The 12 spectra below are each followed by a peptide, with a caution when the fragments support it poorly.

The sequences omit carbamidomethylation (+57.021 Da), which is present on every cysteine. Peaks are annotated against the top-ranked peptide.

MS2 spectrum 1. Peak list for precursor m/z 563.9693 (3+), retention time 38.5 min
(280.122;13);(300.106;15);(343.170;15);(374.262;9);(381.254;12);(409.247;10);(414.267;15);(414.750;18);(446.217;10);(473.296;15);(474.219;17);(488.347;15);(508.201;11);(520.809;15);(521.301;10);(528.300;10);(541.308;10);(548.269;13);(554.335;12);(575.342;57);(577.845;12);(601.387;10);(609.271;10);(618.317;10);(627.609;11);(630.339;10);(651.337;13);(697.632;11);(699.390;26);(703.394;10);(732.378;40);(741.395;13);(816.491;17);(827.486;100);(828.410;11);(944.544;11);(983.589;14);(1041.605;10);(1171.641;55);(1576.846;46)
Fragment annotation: 520.81 y10²⁺; 601.39 y5; 732.38 y13²⁺; 827.49 y7; 1171.64 y11; 1576.85 y14
Candidates: {"ILYEMGGVPENIARK": "90%"}
Mods: none
Mass error: -3.5 ppm
Intensity explained: 36%
Residues the ladder does not order: Y3-E4, G6-V8, P9-E10, N11-K15

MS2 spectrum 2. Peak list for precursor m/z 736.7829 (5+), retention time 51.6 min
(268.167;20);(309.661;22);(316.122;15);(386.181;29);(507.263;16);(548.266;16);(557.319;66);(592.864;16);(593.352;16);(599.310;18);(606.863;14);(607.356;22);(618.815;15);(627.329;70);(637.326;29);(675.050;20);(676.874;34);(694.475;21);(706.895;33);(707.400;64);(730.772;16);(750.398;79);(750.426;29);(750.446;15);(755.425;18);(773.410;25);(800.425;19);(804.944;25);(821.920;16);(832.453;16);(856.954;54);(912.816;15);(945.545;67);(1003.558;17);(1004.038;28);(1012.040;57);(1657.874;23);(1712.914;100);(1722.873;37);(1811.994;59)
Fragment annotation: 268.17 int. PAV; 309.66 b5-H2O²⁺; 386.18 b3; 557.32 b10²⁺; 606.86 b11²⁺; 618.82 y12-NH3²⁺; 627.33 y12²⁺; 676.87 y13²⁺; 706.90 b13²⁺; 750.40 y14²⁺; 832.45 b7; 856.95 y16²⁺; 945.55 b8; 1012.04 y19²⁺; 1657.87 b15; 1712.91 y16; 1811.99 y17
Candidates: {"NRDLHVPIPAVAEMNPNVNVFVPPRDGFSGPAPR": "90%"}
Mods: none
Mass error: -1.6 ppm
Intensity explained: 60%
Residues the ladder does not order: N1-D3, L4-P7, P9-A10, A12-E13, M14-N15, P16-N17, N19-V20, P23-R34

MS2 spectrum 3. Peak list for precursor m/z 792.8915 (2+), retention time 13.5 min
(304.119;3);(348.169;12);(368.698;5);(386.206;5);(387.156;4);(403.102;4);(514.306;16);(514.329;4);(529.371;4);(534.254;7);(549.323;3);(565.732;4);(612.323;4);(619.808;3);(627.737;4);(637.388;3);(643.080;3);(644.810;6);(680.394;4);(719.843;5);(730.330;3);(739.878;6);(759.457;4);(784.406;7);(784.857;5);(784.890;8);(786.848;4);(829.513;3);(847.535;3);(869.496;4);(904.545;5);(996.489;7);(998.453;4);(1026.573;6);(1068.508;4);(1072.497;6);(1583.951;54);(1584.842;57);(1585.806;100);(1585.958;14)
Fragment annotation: 348.17 b3; 514.31 y5; 719.84 b14²⁺
Candidates: {"(pyro)-QVHPDKNPGDPQAAK": "60%"}

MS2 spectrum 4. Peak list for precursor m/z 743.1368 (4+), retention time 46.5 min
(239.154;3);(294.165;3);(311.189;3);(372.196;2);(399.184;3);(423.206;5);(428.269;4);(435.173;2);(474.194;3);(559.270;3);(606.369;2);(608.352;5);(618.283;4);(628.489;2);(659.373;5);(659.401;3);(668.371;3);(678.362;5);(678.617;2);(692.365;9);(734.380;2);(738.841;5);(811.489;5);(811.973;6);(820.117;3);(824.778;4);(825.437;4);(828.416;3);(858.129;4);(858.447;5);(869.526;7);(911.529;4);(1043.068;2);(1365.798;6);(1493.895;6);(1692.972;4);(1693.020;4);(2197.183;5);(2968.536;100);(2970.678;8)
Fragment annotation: 399.18 b4; 423.21 b8²⁺; 559.27 b16³⁺; 738.84 b14²⁺; 811.49 y14²⁺; 824.78 y22³⁺; 911.53 y16²⁺; 1365.80 y12; 1493.90 y13
Candidates: {"GFGHVEFASSEEAQKALEFHGRPLLGR": "60%"}

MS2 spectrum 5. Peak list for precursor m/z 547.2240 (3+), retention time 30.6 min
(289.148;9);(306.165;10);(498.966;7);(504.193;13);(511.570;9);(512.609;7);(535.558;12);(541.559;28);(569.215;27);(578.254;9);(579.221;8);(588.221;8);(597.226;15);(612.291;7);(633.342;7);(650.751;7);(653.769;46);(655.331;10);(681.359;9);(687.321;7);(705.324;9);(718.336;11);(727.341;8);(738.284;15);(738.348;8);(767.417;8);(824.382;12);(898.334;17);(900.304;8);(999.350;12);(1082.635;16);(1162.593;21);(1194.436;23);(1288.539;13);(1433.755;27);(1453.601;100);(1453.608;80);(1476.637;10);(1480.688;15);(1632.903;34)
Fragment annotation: 306.17 a2; 588.22 y10-H2O²⁺; 597.23 y10²⁺; 653.77 y11²⁺; 999.35 y8; 1453.60 y12
Candidates: {"WFLGHTCCDACGR": "90%"}
Mods: only the fixed ones
Mass error: +0.7 ppm
Intensity explained: 27%
Residues the ladder does not order: G4-H5, T6-R13

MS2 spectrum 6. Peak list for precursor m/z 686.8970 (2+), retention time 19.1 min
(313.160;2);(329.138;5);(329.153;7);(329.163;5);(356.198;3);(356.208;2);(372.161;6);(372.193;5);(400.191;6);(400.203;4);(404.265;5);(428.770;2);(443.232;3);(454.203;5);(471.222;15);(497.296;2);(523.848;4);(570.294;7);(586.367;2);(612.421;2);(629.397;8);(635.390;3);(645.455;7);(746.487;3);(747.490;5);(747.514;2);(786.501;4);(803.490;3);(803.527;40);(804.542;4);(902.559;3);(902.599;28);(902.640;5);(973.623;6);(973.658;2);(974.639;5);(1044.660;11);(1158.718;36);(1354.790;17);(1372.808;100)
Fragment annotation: 329.15 b3; 356.20 int. VNAA; 372.19 a4; 400.19 b4; 404.27 y3; 443.23 a5; 454.20 b5-NH3; 471.22 b5; 570.29 b6; 629.40 y12²⁺; 645.46 y5; 746.49 y6; 786.50 y7-NH3; 803.53 y7; 902.60 y8; 973.62 y9; 1044.66 y10; 1158.72 y11; 1372.81 parent
Candidates: {"DVNAAVGTIKTKR": "99%"}
Mods: none
Mass error: -2.9 ppm
Intensity explained: 77%
Residues the ladder does not order: I9-K10, T11-R13

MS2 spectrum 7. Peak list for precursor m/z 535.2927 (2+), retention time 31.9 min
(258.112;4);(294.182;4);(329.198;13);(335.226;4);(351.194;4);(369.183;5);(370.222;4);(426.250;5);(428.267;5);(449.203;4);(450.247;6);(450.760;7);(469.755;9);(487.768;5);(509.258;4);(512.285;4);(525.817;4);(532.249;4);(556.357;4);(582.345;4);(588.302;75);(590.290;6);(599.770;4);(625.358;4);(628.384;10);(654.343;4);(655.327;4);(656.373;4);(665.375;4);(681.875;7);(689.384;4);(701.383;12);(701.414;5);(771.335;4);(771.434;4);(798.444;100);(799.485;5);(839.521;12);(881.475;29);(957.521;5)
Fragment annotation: 329.20 y3; 351.19 y6²⁺; 428.27 y4; 450.25 y8²⁺; 469.76 y9-H2O²⁺; 588.30 y5; 701.38 y6; 798.44 y7; 881.48 y8-H2O
Candidates: {"IGTPICVPGR": "90%"}
Mods: only the fixed ones
Mass error: -3.9 ppm
Intensity explained: 63%
Residues the ladder does not order: I1-G2, P8-R10

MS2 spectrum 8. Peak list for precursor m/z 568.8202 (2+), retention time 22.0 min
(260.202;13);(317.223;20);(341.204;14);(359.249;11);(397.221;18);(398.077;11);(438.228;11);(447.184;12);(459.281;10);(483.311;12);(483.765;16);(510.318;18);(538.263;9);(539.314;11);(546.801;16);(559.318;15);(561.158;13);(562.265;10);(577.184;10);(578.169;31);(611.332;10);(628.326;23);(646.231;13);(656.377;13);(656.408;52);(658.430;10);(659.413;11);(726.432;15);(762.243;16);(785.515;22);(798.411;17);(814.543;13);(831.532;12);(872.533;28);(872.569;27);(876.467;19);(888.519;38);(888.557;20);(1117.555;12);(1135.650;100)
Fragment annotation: no assignments
Candidates: no reliable match

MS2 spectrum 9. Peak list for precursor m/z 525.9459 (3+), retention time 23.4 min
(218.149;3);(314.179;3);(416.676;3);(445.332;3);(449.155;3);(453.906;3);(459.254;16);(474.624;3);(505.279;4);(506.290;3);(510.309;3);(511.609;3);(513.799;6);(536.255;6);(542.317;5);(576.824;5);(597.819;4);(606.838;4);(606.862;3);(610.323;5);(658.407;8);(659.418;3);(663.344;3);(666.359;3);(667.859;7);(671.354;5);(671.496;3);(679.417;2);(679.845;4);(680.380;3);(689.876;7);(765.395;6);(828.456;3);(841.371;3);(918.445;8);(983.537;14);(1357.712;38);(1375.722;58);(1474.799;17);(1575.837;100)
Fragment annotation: 513.80 y8²⁺; 606.84 y10²⁺; 658.41 y5; 679.85 y11-NH3²⁺; 918.45 b8; 1357.71 y11-H2O; 1375.72 y11; 1474.80 y12; 1575.84 parent
Candidates: {"TVYGERPDVDRLR": "60%"}

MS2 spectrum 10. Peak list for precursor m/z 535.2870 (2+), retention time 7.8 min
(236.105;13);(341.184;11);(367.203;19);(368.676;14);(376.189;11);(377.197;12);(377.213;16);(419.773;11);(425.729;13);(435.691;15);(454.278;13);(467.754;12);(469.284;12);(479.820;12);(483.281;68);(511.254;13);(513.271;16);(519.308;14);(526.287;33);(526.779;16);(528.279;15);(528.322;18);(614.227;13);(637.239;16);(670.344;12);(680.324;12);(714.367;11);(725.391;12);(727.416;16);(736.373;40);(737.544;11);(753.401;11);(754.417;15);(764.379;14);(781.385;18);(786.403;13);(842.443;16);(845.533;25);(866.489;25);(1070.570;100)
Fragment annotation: no assignments
Candidates: unknown

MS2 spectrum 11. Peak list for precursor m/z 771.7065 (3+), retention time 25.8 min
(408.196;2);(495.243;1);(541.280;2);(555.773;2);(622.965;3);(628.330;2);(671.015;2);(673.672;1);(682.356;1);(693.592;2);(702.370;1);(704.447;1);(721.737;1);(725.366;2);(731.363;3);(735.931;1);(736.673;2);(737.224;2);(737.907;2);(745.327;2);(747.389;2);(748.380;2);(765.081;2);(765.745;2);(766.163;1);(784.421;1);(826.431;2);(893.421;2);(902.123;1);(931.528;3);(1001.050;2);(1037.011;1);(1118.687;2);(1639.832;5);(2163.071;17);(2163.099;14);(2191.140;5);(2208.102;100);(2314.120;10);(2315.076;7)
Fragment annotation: no assignments
Candidates: not identified

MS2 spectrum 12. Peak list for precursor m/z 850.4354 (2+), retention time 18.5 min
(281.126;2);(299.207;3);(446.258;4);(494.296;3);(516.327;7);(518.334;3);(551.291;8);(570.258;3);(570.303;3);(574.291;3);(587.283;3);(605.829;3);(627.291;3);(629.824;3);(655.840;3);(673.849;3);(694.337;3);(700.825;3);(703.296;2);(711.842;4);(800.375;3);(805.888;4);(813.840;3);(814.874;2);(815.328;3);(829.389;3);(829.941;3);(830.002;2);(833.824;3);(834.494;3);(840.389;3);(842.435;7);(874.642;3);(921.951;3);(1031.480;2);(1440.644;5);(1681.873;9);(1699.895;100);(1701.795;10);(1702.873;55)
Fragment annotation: 516.33 y4; 629.82 y10²⁺; 694.34 y11²⁺
Candidates: {"LAQEQNEEIEKVNR": "60%", "MIPASDKGRFFAFGR": "5%"}
More than one sequence is compatible with the scan.

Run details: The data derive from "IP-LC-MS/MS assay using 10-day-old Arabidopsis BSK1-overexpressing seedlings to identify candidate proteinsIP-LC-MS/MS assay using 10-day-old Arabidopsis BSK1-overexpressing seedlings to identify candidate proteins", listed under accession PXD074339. Sample origin: Arabidopsis thaliana. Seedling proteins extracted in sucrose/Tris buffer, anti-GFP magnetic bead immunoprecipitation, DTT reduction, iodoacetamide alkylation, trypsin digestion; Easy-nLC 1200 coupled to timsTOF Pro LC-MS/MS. Peptides were produced with trypsin as the protease. Measured on timsTOF Pro (CID).